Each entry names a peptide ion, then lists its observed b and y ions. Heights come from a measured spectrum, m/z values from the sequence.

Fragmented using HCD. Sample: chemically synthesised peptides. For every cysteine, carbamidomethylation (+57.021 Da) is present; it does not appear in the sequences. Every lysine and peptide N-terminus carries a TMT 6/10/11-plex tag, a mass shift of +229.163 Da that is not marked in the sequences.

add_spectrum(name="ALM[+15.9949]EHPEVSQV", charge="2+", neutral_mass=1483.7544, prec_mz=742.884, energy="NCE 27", ions={1239.624: (2, "b(9)"), 1152.592: (4, "b(8)"), 1053.524: (2, "b(7)"), 924.442: (1, "y(8)"), 827.428: (56, "b(5)"), 795.400: (3, "y(7)"), 690.369: (7, "b(4)"), 684.345: (60, "b(10)^2"), 658.341: (51, "y(6)"), 620.316: (40, "b(9)^2"), 576.800: (100, "b(8)^2"), 561.327: (1, "b(3)"), 527.265: (61, "b(7)^2"), 462.744: (2, "b(6)^2"), 432.245: (3, "y(4)"), 414.291: (1, "b(2)"), 414.218: (10, "b(5)^2"), 333.177: (5, "y(3)"), 301.207: (2, "b(1)"), 246.145: (5, "y(2)")})

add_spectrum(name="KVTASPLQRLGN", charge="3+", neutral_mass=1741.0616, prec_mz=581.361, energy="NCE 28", ions={1155.648: (5, "y(11)"), 1056.580: (12, "y(10)"), 955.532: (11, "y(9)"), 945.613: (4, "b(5)"), 884.495: (15, "y(8)"), 797.463: (37, "y(7)"), 700.410: (3, "y(6)"), 642.408: (16, "b(8)^2"), 587.326: (5, "y(5)"), 578.379: (46, "b(7)^2"), 473.310: (100, "b(5)^2"), 442.751: (7, "y(8)^2"), 429.794: (56, "b(4)^2"), 399.235: (16, "y(7)^2"), 394.276: (58, "b(3)^2"), 343.752: (46, "b(2)^2"), 303.166: (5, "y(3)"), 294.218: (32, "b(1)^2"), 190.082: (12, "y(2)"), 133.061: (11, "y(1)")})

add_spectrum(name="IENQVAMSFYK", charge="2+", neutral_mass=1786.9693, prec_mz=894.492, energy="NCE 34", ions={1445.730: (14, "y(10)"), 1412.708: (6, "b(10)"), 1316.687: (14, "y(9)"), 1249.645: (8, "b(9)"), 1202.644: (9, "y(8)"), 1102.576: (18, "b(8)"), 1074.586: (27, "y(7)"), 1015.544: (27, "b(7)"), 975.517: (66, "y(6)"), 904.480: (42, "y(5)"), 884.504: (57, "b(6)"), 813.467: (64, "b(5)"), 773.440: (56, "y(4)"), 714.398: (82, "b(4)"), 686.407: (67, "y(3)"), 586.340: (39, "b(3)"), 539.339: (62, "y(2)"), 472.297: (77, "b(2)"), 376.276: (100, "y(1)"), 343.254: (89, "b(1)")})

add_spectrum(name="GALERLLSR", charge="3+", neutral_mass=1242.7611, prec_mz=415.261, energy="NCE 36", ions={886.547: (2, "y(7)"), 773.463: (1, "y(6)"), 644.420: (1, "y(5)"), 600.355: (43, "b(4)"), 535.332: (40, "b(8)^2"), 491.816: (25, "b(7)^2"), 488.319: (79, "y(4)"), 479.296: (10, "y(8)^2"), 471.313: (93, "b(3)"), 443.777: (8, "y(7)^2"), 435.274: (23, "b(6)^2"), 387.235: (5, "y(6)^2"), 378.732: (66, "b(5)^2"), 375.235: (68, "y(3)"), 358.229: (100, "b(2)"), 322.714: (47, "y(5)^2"), 287.192: (16, "b(1)"), 262.151: (43, "y(2)"), 244.663: (1, "y(4)^2"), 188.121: (2, "y(3)^2"), 175.119: (69, "y(1)")})

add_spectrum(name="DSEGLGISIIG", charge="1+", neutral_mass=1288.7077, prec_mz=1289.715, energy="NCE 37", ions={1214.683: (2, "b(10)"), 1101.599: (5, "b(9)"), 988.515: (35, "b(8)"), 901.483: (32, "b(7)"), 788.399: (100, "b(6)"), 731.377: (42, "b(5)"), 618.293: (61, "b(4)"), 561.272: (35, "b(3)"), 432.229: (14, "b(2)"), 345.197: (24, "b(1)"), 189.123: (1, "y(2)")})

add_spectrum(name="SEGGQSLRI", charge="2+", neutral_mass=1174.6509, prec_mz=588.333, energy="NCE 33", ions={888.462: (22, "b(7)"), 859.463: (11, "y(8)"), 775.378: (33, "b(6)"), 730.421: (33, "y(7)"), 688.346: (33, "b(5)"), 560.288: (11, "b(4)"), 522.785: (100, "b(8)^2"), 446.245: (33, "b(2)"), 317.202: (22, "b(1)")})

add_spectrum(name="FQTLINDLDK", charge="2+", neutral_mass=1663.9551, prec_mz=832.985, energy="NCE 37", ions={1289.694: (18, "b(9)"), 1288.731: (5, "y(9)"), 1174.667: (4, "b(8)"), 1160.672: (11, "y(8)"), 1061.583: (25, "b(7)"), 1059.625: (9, "y(7)"), 946.556: (27, "b(6)"), 832.513: (27, "b(5)"), 719.414: (55, "y(4)"), 606.345: (43, "b(3)"), 604.387: (43, "y(3)"), 505.297: (39, "b(2)"), 491.303: (18, "y(2)"), 377.239: (39, "b(1)"), 376.276: (100, "y(1)")})

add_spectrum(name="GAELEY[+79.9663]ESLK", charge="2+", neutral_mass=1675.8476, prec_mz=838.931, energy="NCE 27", ions={1319.633: (16, "y(8)"), 1301.586: (38, "b(9)"), 1190.591: (44, "y(7)"), 1188.502: (8, "b(8)"), 1101.470: (32, "b(7)"), 1077.507: (14, "y(6)"), 972.428: (8, "b(6)"), 948.464: (34, "y(5)"), 729.398: (40, "b(5)"), 705.434: (14, "y(4)"), 600.355: (36, "b(4)"), 576.392: (36, "y(3)"), 489.360: (15, "y(2)"), 487.271: (70, "b(3)"), 376.276: (100, "y(1)"), 358.229: (38, "b(2)"), 287.192: (23, "b(1)")})